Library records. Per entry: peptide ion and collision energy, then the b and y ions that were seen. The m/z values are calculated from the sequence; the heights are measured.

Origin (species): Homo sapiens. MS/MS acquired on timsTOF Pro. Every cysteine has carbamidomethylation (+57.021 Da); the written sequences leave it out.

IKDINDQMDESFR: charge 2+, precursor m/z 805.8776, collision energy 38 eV
m/z 242.186 (100) b(2), m/z 357.213 (34) b(3), m/z 409.219 (77) y(3),
m/z 470.297 (43) b(4), m/z 653.289 (69) y(5), m/z 699.367 (52) b(6),
m/z 784.329 (95) y(6), m/z 912.388 (48) y(7), m/z 958.466 (15) b(8),
m/z 1027.415 (94) y(8), m/z 1141.458 (15) y(9), m/z 1254.542 (15) y(10),
m/z 1369.569 (51) y(11)

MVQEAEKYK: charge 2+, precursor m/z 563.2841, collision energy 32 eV
m/z 231.116 (62) b(2), m/z 310.176 (44) y(2), m/z 359.175 (40) b(3),
m/z 438.271 (27) y(3), m/z 488.217 (14) b(4), m/z 559.254 (21) b(5),
m/z 567.314 (29) y(4), m/z 638.351 (48) y(5), m/z 688.297 (15) b(6),
m/z 767.393 (93) y(6), m/z 895.452 (100) y(7), m/z 979.455 (7) b(8),
m/z 994.520 (15) y(8)

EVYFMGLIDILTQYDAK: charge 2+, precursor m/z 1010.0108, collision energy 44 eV
m/z 333.177 (16) y(3), m/z 392.182 (36) b(3), m/z 539.250 (100) b(4),
m/z 624.299 (62) y(5), m/z 670.291 (33) b(5), m/z 725.346 (34) y(6),
m/z 838.430 (67) y(7), m/z 951.515 (41) y(8), m/z 1349.731 (14) y(12)